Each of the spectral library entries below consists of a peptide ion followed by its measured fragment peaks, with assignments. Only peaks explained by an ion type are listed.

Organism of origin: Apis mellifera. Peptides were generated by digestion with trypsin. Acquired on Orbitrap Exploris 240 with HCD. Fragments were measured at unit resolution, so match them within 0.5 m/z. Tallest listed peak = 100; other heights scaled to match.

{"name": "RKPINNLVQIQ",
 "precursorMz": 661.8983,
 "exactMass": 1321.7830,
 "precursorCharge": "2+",
 "MZ": [129.17, 130.15, 147.16, 243.26, 260.21, 285.29, 370.28, 723.48, 808.55, 836.60, 935.68, 936.67, 1063.82, 1064.70, 1148.80],
 "y": [20, 36, 100, 17, 47, 18, 17, 14, 17, 18, 46, 16, 33, 25, 20],
 "annotation": ["a_1 or y_1-H2O", "y_1-NH3", "y_1", "y_2-NH3", "y_2", "b_2", "y_3-H2O", "b_6", "a_7", "b_7", "b_8", "b_8 13C", "b_9", "b_9 13C", "a_10 or y_10-H2O"]}
Conf.: 99%

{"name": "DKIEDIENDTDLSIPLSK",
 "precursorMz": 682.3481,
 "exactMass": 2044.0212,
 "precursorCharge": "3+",
 "MZ": [147.18, 226.16, 234.21, 244.16, 339.26, 357.25, 426.27, 444.32, 445.32, 469.23, 601.31, 644.42, 757.43],
 "y": [12, 19, 32, 17, 12, 23, 11, 100, 25, 11, 18, 22, 18],
 "annotation": ["y_1", "b_2-H2O", "y_2", "b_2", "b_3-H2O", "b_3", "y_4-H2O", "y_4", "y_4 13C", "b_4-NH3", "b_5", "y_6", "y_7"]}
Conf.: 99%

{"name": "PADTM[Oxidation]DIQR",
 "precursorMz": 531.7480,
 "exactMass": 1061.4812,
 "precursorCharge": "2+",
 "MZ": [141.17, 169.16, 175.23, 284.25, 303.23, 416.35, 779.48, 894.51],
 "y": [100, 56, 32, 32, 12, 26, 8, 9],
 "annotation": ["a_2", "b_2", "y_1", "b_3", "y_2", "y_3", "y_6", "y_7"]}
Conf.: 99%

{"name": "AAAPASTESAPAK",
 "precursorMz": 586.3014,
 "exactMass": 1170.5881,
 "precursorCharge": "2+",
 "MZ": [115.11, 129.21, 130.19, 143.17, 147.21, 214.17, 218.19, 315.31, 382.16, 386.23, 473.29, 479.76, 602.40, 703.43, 790.53, 791.53, 861.49, 862.49, 958.63, 959.56],
 "y": [43, 24, 27, 100, 26, 17, 11, 70, 13, 24, 26, 27, 11, 20, 67, 33, 54, 21, 50, 29],
 "annotation": ["a_2", "y_1-H2O", "y_1-NH3", "b_2", "y_1", "b_3", "y_2", "y_3", "b_5", "y_4", "y_5", "y_10(2+)", "y_6", "y_7", "y_8", "y_8 13C", "y_9", "y_9 13C", "y_10", "y_10 13C"]}
Conf.: 99%